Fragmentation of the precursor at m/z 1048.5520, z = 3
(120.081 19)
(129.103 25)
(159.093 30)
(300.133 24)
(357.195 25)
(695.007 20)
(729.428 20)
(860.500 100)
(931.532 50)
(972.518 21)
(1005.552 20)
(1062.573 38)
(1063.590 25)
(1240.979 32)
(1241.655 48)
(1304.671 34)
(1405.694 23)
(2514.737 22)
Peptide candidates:
#1 GEKLTSIFVNNAIYGMTGGQMAPTTLLGMK (uncertain)
What each peak is: imm F 120.081, y1-H2O 129.103, internal-NNA 300.133, b7 729.428, y8 860.500, y9 931.532, y10 1062.573, y13 1304.671, y14 1405.694

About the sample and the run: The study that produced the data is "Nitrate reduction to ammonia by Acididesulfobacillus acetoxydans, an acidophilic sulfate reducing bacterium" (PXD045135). The material is from Acididesulfobacillus acetoxydans. Conditions of this sample: strain: DSM 29876; material: cells; medium: anoxic basal medium with glycerol and yeast extract; time: mid-exponential phase; treatment: nitrate as electron acceptor (20 mM nitrate). Digestion was done with trypsin. Mass spectrometer Orbitrap Exploris 480, fragmentation HCD.